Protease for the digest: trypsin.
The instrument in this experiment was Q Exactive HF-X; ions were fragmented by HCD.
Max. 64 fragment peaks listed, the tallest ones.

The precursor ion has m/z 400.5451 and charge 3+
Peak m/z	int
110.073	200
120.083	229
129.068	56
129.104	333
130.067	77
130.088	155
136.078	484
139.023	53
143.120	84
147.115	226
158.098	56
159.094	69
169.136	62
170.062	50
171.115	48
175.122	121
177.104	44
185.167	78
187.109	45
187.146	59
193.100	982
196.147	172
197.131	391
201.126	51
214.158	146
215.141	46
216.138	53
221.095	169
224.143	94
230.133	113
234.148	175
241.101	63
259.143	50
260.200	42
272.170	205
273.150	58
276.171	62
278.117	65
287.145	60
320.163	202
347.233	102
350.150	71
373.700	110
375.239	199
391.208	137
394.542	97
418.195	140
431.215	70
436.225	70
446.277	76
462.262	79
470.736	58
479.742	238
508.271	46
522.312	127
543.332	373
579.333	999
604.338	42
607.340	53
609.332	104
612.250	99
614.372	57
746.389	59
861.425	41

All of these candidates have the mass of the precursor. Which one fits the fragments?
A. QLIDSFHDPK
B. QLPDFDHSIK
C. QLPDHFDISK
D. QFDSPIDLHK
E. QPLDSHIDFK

C; QLPDHFDISK.

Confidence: 0.99
Peak annotations: 147.115 [y1], 234.148 [y2], 347.233 [y3], 462.262 [y4], 609.332 [y5], 746.389 [y6], 373.700 [y6^2], 861.425 [y7], 431.215 [y7^2], 479.742 [y8^2], 320.163 [y8^3], 129.104 [y1-H2O], 130.088 [y1-NH3], 216.138 [y2-H2O], 470.736 [y8-H2O^2], 224.143 [b2-H2O], 436.225 [b4-H2O], 287.145 [b5-H2O^2], 418.195 [b7-H2O^2], 214.158 [a2], 394.542 [precursor-H2O^3], 350.150 [internal PDH], 612.250 [internal PDHFD], 110.073 [Imm-H], 120.083 [Imm-F]